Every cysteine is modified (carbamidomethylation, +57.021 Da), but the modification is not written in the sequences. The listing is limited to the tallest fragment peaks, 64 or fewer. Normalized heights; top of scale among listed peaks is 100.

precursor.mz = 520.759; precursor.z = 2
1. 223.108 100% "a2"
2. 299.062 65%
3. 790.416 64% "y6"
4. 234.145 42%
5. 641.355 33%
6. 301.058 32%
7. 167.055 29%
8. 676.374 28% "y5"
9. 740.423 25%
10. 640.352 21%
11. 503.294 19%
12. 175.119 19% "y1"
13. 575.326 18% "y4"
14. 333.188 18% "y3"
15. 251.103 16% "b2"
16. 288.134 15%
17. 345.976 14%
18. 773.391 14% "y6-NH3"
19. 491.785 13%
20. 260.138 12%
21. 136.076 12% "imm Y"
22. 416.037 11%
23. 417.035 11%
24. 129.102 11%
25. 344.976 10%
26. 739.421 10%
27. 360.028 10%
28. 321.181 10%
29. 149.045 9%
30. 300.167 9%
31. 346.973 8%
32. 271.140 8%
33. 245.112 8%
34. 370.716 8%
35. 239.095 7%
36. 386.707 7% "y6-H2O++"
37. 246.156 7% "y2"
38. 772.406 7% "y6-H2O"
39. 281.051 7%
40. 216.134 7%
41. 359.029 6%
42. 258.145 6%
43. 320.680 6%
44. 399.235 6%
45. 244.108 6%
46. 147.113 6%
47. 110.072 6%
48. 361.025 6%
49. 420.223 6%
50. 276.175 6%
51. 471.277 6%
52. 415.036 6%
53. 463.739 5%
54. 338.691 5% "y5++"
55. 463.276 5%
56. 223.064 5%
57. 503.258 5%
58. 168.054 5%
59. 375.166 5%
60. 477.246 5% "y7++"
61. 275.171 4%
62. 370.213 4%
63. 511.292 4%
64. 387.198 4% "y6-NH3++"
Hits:
  SYNTK[+114.0429]SAR (confident)
Calculated mass: 1039.5047 Da | Share of listed intensity explained: 36% | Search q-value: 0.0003 | Protein: Large ribosomal subunit protein eL34 (A0A0F7SRT2) | Taxon: Phaffia rhodozyma

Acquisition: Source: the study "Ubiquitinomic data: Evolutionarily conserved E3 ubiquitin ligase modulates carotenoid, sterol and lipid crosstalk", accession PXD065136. Sample organism: Phaffia rhodozyma. Sample details: strain: CBS 6938; material: cells; time: 12 h culture; extract: K-ε-GG ubiquitin remnant peptide enrichment. Proteolysis was carried out with trypsin. Precursors were fragmented using HCD; instrument: Q Exactive HF-X.